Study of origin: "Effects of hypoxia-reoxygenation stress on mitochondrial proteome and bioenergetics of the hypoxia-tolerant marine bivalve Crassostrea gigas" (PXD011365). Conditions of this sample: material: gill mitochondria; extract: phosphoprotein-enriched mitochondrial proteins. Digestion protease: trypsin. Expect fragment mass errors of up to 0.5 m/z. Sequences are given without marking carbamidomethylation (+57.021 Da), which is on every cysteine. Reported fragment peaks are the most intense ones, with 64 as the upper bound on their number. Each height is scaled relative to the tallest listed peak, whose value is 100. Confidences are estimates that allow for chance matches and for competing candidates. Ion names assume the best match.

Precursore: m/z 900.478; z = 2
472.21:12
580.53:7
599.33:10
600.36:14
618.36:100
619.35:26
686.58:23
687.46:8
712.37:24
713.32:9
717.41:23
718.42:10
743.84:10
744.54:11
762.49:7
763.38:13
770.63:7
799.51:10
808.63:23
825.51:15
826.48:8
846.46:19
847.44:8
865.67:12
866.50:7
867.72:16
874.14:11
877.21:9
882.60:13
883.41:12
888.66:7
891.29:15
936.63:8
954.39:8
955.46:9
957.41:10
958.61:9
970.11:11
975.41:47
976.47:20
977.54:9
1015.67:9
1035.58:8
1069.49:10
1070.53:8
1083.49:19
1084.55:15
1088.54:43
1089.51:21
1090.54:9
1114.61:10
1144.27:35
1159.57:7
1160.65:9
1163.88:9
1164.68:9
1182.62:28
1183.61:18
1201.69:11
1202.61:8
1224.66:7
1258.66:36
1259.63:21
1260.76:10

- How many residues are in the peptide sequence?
  16 residues.

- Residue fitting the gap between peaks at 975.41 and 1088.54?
  Delta = 113.13; match: leucine or isoleucine (L/I) (residue mass 113.08).

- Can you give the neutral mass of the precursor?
  1798.941 Da, calculated as (m/z − 1.00728) × 2.

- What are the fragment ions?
  y5 at 618.36, y6 +V at 717.41, y7 +E at 846.46, y8 +E at 975.41, y9 +L at 1088.54, y10 +L at 1201.69, y11 +G at 1258.66, y12++ +L at 686.58, y13++ +D at 743.84, y14++ +E at 808.63, b6 at 599.33, b7 +L at 712.37, b8 +L at 825.51, b10 +EE at 1083.49, b11 +V at 1182.62, y5-H2O at 600.36, b11-H2O at 1164.68, y5 isotope at 619.35, b7 isotope at 713.32, y6 isotope at 718.42, b8 isotope at 826.48, y7 isotope at 847.44, y8 isotope at 976.47, b10 isotope at 1084.55, y9 isotope at 1089.51, y10 isotope at 1202.61, y11 isotope at 1259.63

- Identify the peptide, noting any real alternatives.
  AIEDLGLLEEVPMDKK
Probability: 0.99
Close rivals: none

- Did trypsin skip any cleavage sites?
  The count is 1, after K15.

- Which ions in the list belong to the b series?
  b6, b7, b8, b10 and b11.

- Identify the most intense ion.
  The signal at m/z 618.36 corresponds to y5, namely the last 5 residues (PMDKK), charge 1+.

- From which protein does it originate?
  Alpha-aminoadipic semialdehyde synthase, mitochondrial (CGI_10022642, K1Q1Q9), residues 777 to 792.